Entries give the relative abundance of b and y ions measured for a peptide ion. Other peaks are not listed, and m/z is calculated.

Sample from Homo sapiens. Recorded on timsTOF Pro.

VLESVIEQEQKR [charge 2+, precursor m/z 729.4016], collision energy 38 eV
213.16[17] = b2;342.20[25] = b3;429.23[33] = b4
528.30[6] = b5;560.32[48] = y4;641.39[17] = b6
688.37[34] = y5;817.42[31] = y6;930.50[100] = y7
1029.57[7] = y8;1116.60[21] = y9;1245.64[34] = y10

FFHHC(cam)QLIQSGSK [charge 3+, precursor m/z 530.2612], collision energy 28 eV
234.14[100] = y2;285.13[53] = b4^2;291.17[31] = y3
295.14[52] = b2;310.17[85] = y6^2;365.15[57] = b5^2
378.20[76] = y4;429.18[83] = b6^2;432.20[53] = b3
485.72[78] = b7^2;506.26[41] = y5;510.76[36] = y9^2
542.26[64] = b8^2;569.26[23] = b4;579.29[64] = y10^2
606.29[49] = b9^2;619.34[50] = y6;647.82[73] = y11^2
721.35[72] = y12^2;729.29[23] = b5;732.43[44] = y7
857.35[31] = b6;860.48[66] = y8;970.44[8] = b7
1020.51[33] = y9;1083.52[21] = b8;1157.57[18] = y10

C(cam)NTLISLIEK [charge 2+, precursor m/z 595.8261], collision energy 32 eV
275.08[34] = b2;276.16[26] = y2;376.13[44] = b3
389.24[48] = y3;489.21[27] = b4;502.32[24] = y4
589.36[100] = y5;602.30[17] = b5;702.44[64] = y6
815.52[28] = y7;915.50[10] = b8;916.57[45] = y8
1030.61[9] = y9;1044.54[10] = b9

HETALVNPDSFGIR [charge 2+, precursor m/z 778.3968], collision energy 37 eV
267.11[55] = b2;368.16[55] = b3;439.19[87] = b4
492.29[29] = y4;552.28[100] = b5;579.32[36] = y5
651.35[90] = b6;694.35[46] = y6;765.39[58] = b7
791.40[100] = y7;905.45[87] = y8;977.47[32] = b9
1004.52[12] = y9;1117.60[27] = y10;1188.64[35] = y11
1211.57[36] = b11;1289.68[44] = y12;1418.73[35] = y13

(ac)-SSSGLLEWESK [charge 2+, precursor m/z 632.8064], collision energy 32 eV
234.14[50] = y2;361.14[93] = b4;363.19[52] = y3
474.22[56] = b5;549.27[76] = y4;678.31[45] = y5
716.35[48] = b7;791.39[48] = y6;902.43[8] = b8
904.48[77] = y7;961.50[45] = y8;1048.53[100] = y9
1135.56[8] = y10

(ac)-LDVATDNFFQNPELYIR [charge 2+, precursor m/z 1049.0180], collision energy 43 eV
271.13[47] = b2;288.20[95] = y2;370.20[93] = b3
441.23[59] = b4;451.27[100] = y3;542.28[89] = b5
564.35[46] = y4;657.31[28] = b6;693.39[38] = y5
771.35[33] = b7;790.45[68] = y6;904.49[69] = y7
918.42[69] = b8;1032.55[40] = y8;1065.49[30] = b9
1179.62[52] = y9;1193.55[68] = b10;1307.59[26] = b11
1326.68[41] = y10;1404.64[19] = b12;1440.73[23] = y11
1533.69[41] = b13;1555.75[8] = y12;1646.77[20] = b14
1656.80[16] = y13

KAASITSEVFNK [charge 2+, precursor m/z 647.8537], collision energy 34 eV
261.16[40] = y2;271.18[26] = b3;358.21[28] = b4
408.22[100] = y3;471.29[67] = b5;507.29[59] = y4
572.34[27] = b6;636.34[44] = y5;659.37[26] = b7
723.37[29] = y6;788.41[53] = b8;824.41[32] = y7
887.48[21] = b9;937.50[21] = y8;1024.53[49] = y9
1034.55[14] = b10;1095.57[27] = y10;1148.59[24] = b11
1166.61[21] = y11

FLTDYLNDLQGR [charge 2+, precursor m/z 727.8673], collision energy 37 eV
232.14[20] = y2;261.16[67] = b2;360.20[65] = y3
362.21[28] = b3;473.28[57] = y4;477.23[24] = b4
588.31[41] = y5;640.30[30] = b5;702.35[100] = y6
753.38[11] = b6;815.44[76] = y7;978.50[30] = y8
1093.53[47] = y9;1095.54[20] = b9;1194.57[58] = y10
1223.59[20] = b10;1307.66[12] = y11

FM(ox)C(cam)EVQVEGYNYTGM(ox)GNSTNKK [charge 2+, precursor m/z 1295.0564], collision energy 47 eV
295.11[88] = b2;490.30[17] = y4;811.31[100] = b6
952.45[47] = y9;1259.51[36] = b10

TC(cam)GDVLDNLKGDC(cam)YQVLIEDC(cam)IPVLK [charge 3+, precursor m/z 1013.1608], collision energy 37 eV
260.20[41] = y2;359.27[60] = y3;434.13[30] = b4
456.32[100] = y4;487.25[25] = y8^2;533.20[27] = b5
543.80[20] = y9^2;569.40[24] = y5;587.28[31] = b11^2
600.34[42] = y10^2;646.29[27] = b6;649.87[41] = y11^2
729.43[30] = y6;761.31[8] = b7;844.46[28] = y7
870.37[65] = b15^2;875.36[39] = b8;919.91[23] = b16^2
973.50[18] = y8;976.45[36] = b17^2;1025.52[23] = y17^2
1032.99[21] = b18^2;1082.06[28] = y18^2;1086.59[35] = y9
1097.51[30] = b19^2;1116.54[23] = b10;1155.02[21] = b20^2
1196.60[19] = y20^2;1199.67[6] = y10;1235.04[32] = b21^2
1253.14[26] = y21^2;1291.58[24] = b22^2;1298.74[16] = y11
1388.70[27] = y24^2;1446.18[38] = b25^2